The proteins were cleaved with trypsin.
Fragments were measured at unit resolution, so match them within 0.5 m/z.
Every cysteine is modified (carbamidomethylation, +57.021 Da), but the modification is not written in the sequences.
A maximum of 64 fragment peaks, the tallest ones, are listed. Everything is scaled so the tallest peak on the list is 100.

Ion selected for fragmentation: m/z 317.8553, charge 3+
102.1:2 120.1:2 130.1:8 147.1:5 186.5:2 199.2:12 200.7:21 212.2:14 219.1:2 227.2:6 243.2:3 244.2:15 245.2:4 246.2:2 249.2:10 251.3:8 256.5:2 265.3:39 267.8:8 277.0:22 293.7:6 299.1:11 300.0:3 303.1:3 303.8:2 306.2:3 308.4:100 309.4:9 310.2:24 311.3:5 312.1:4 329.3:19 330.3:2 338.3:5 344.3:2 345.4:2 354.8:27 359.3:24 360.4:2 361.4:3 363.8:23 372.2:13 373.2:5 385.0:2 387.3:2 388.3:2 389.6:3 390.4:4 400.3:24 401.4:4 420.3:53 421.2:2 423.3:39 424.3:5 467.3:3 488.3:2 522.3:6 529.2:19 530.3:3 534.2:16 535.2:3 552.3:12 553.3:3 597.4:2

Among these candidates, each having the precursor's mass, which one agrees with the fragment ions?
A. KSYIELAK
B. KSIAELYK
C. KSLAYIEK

B: KSIAELYK. Ion matches (b and y): 3 for A, 12 for B and 9 for C.

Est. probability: 0.99
Marked peaks:
147.1 y1
199.2 b2-17
200.7 b4(2+)
212.2 y3(2+)
265.3 b5(2+)
277.0 y4(2+)
310.2 y2
329.3 b3
400.3 b4
401.4 b4 13C
423.3 y3
424.3 y3 13C
529.2 b5
530.3 b5 13C
552.3 y4
553.3 y4 13C